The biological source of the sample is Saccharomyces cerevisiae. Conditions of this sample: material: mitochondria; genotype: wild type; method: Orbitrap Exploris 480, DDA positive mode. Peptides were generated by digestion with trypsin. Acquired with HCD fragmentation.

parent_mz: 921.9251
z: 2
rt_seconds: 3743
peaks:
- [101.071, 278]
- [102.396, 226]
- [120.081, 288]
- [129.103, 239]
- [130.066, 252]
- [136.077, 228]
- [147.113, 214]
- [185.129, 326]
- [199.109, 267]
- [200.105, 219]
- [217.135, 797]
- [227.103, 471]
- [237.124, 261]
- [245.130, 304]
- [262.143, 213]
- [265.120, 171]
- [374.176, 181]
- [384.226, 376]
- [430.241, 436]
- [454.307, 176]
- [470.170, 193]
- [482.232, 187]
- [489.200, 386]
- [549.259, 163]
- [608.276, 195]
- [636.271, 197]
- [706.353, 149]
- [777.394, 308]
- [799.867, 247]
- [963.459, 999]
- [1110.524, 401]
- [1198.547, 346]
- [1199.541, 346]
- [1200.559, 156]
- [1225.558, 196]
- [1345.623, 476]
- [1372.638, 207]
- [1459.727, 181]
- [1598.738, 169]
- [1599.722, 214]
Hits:
1) PFPEFDFPQQQGYDK (99%)
PTMs: none
Chemical formula: C87H115N19O26
Precursor mass error: +5.2 ppm
Matched intensity: 49%
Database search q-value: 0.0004
Protein match: Protein MSS51, mitochondrial (MSS51, P32335)
Protein positions: 140-154
Neutral mass: 1841.836 Da
Order not fixed by the main ion series: P1-F2, P3-E4, P8-Q11, G12-Y13
Marked peaks: 101.071 is imm Q; 120.081 is imm F; 129.103 is y1-H2O; 136.077 is imm Y; 147.113 is y1; 217.135 is a2; 245.130 is b2; 262.143 is y2; 374.176 is internal-FPE; 482.232 is y4; 489.200 is internal-PEFD; 636.271 is internal-PEFDF; 799.867 is y13++; 963.459 is y8; 1110.524 is y9; 1225.558 is y10; 1372.638 is y11; 1598.738 is y13